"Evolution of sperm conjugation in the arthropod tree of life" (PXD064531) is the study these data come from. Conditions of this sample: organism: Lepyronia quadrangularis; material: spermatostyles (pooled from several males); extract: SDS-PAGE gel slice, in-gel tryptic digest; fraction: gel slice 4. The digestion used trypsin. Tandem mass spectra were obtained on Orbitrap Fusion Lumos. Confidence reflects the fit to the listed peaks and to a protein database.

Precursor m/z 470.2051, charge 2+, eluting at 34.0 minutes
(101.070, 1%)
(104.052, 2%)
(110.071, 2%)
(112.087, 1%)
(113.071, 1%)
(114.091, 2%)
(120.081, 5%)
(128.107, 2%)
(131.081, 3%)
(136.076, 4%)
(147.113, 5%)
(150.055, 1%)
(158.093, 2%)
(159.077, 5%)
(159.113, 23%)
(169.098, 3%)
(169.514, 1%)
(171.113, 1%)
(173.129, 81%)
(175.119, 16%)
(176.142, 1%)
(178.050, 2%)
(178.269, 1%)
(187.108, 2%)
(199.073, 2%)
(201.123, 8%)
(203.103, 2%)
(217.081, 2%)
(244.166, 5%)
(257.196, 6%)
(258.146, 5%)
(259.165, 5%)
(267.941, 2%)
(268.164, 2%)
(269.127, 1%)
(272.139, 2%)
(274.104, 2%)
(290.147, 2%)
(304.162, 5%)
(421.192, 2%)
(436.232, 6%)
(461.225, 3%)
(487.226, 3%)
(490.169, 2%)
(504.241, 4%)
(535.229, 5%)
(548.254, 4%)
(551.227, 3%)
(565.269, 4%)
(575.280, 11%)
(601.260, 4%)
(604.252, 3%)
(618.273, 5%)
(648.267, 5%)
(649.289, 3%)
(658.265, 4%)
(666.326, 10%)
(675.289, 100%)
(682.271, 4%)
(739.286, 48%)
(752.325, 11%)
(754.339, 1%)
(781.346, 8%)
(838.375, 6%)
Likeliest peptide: SIGM[Oxidation]NMDR, 90% / SIGMNM[Oxidation]DR, 10%
PTMs: oxidation on M4
Formula: C35H62N12O14S2
Precursor error: +0.7 ppm
Intensity explained: 59%
Bonds covered: 6 of 7
Source protein: Cytochrome c oxidase subunit 1 (COI, A0A0G3ZI73)
Residues whose order the peaks leave open: S1-I2
Marked peaks under the best match:
(101.070, 1%) (?)
(104.052, 2%) (immonium M)
(110.071, 2%) (?)
(112.087, 1%) (immonium R-NH3)
(113.071, 1%) (?)
(114.091, 2%) (?)
(120.081, 5%) (?)
(128.107, 2%) (?)
(131.081, 3%) (?)
(136.076, 4%) (?)
(147.113, 5%) (?)
(150.055, 1%) (?)
(158.093, 2%) (y1-NH3)
(159.077, 5%) (?)
(159.113, 23%) (?)
(169.098, 3%) (?)
(169.514, 1%) (?)
(171.113, 1%) (?)
(173.129, 81%) (a2)
(175.119, 16%) (y1)
(176.142, 1%) (?)
(178.050, 2%) (?)
(178.269, 1%) (?)
(187.108, 2%) (?)
(199.073, 2%) (?)
(201.123, 8%) (b2)
(203.103, 2%) (?)
(217.081, 2%) (?)
(244.166, 5%) (?)
(257.196, 6%) (?)
(258.146, 5%) (b3)
(259.165, 5%) (?)
(267.941, 2%) (?)
(268.164, 2%) (?)
(269.127, 1%) (?)
(272.139, 2%) (y2-H2O)
(274.104, 2%) (?)
(290.147, 2%) (y2)
(304.162, 5%) (?)
(421.192, 2%) (y3)
(436.232, 6%) (?)
(461.225, 3%) (?)
(487.226, 3%) (?)
(490.169, 2%) (?)
(504.241, 4%) (?)
(535.229, 5%) (y4)
(548.254, 4%) (?)
(551.227, 3%) (?)
(565.269, 4%) (?)
(575.280, 11%) (?)
(601.260, 4%) (?)
(604.252, 3%) (?)
(618.273, 5%) (y5-CH4SO)
(648.267, 5%) (?)
(649.289, 3%) (?)
(658.265, 4%) (?)
(666.326, 10%) (?)
(675.289, 100%) (y6-CH4SO)
(682.271, 4%) (y5)
(739.286, 48%) (y6)
(752.325, 11%) (?)
(754.339, 1%) (?)
(781.346, 8%) (?)
(838.375, 6%) (?)